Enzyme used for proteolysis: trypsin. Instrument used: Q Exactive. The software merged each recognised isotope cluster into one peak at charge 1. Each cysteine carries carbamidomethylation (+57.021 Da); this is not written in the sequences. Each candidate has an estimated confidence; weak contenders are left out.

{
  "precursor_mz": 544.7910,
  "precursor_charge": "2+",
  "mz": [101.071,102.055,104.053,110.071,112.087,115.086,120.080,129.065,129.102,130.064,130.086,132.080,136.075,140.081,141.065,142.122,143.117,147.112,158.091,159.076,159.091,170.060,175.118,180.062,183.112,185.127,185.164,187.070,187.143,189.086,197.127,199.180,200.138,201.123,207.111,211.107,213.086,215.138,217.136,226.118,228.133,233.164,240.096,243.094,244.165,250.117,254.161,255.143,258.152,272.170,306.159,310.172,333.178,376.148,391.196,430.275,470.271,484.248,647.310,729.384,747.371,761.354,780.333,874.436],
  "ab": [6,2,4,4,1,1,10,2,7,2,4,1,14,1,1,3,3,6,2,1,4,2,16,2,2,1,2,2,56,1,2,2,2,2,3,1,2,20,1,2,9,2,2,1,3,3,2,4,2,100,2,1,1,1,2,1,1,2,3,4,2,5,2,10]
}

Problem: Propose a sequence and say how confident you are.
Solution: {"TILNYPDPR": "near certain"}

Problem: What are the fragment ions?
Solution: 112.087 [immonium R-NH3] | 136.075 [immonium Y] | 158.091 [y1-NH3] | 175.118 [y1] | 187.143 [a2] | 197.127 [b2-H2O] | 200.138 [LN-CO internal] | 213.086 [PD internal] | 215.138 [b2] | 228.133 [LN internal] | 254.161 [y2-H2O] | 255.143 [y2-NH3] | 272.170 [y2] | 376.148 [YPD internal] | 391.196 [LNY internal] | 484.248 [y4] | 647.310 [y5] | 761.354 [y6] | 874.436 [y7]